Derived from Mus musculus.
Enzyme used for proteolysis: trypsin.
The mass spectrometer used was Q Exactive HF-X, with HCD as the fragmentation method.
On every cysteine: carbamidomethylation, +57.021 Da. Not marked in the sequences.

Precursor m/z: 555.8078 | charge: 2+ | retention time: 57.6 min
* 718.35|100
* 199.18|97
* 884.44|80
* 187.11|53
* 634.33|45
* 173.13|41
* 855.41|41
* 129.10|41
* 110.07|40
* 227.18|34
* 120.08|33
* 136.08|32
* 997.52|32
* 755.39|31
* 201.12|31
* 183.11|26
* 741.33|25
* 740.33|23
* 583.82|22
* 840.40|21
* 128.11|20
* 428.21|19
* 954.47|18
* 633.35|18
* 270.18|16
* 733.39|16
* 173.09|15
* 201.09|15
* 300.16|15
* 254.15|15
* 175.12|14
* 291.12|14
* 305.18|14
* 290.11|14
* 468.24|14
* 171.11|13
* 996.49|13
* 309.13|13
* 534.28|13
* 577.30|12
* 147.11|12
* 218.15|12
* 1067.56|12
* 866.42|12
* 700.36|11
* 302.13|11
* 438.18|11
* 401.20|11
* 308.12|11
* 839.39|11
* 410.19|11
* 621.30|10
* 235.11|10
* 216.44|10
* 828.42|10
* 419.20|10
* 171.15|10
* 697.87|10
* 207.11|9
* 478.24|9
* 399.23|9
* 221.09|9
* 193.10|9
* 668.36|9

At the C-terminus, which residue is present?
K, lysine.

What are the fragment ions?
y1 = 147.11; y2 = 218.15; y3 = 305.18; y4 = 468.24; y6 = 668.36; y7 = 755.39; y8 = 884.44; y9 = 997.52; b2 = 227.18; y1-H2O = 129.10; y2-NH3 = 201.12; y8-H2O = 866.42; a2 = 199.18; Y immonium = 136.08

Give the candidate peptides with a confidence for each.
#1 ILESSLYSAK 0.99
Likely also present: VTAEVVLVHPGGGSTSR (3+), giving y1 = 175.12; b4 = 401.20; y7 = 621.30; y8 = 718.35; y9 = 855.41; y10 = 954.47; y11 = 1067.56